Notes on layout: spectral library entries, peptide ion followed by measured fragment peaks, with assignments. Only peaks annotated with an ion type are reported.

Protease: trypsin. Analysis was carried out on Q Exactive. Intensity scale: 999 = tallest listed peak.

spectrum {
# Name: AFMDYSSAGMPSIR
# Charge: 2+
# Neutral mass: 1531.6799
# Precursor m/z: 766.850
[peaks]
picco 120.081 int. 999 immonium F
picco 136.076 int. 830 immonium Y
picco 175.119 int. 97 y1
picco 191.118 int. 248 a2
picco 219.113 int. 275 b2
picco 455.262 int. 72 y4-NH3
picco 472.289 int. 135 y4
picco 660.351 int. 65 y6
picco 818.417 int. 150 y8
picco 905.457 int. 271 y9
picco 1068.515 int. 163 y10
picco 1183.543 int. 146 y11
picco 1314.573 int. 102 y12
}
Confidence: almost certain, 99%

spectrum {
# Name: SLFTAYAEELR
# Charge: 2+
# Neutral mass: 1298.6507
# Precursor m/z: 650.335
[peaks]
picco 102.056 int. 420 immonium E
picco 120.081 int. 866 immonium F
picco 136.076 int. 999 immonium Y
picco 173.129 int. 519 a2
picco 175.119 int. 176 y1
picco 183.113 int. 85 b2-H2O
picco 201.124 int. 360 b2
picco 617.323 int. 144 y5
picco 780.389 int. 77 y6
picco 833.409 int. 80 y7-H2O
picco 851.421 int. 234 y7
picco 952.469 int. 347 y8
picco 1099.548 int. 113 y9
}
Confidence: almost certain, 99%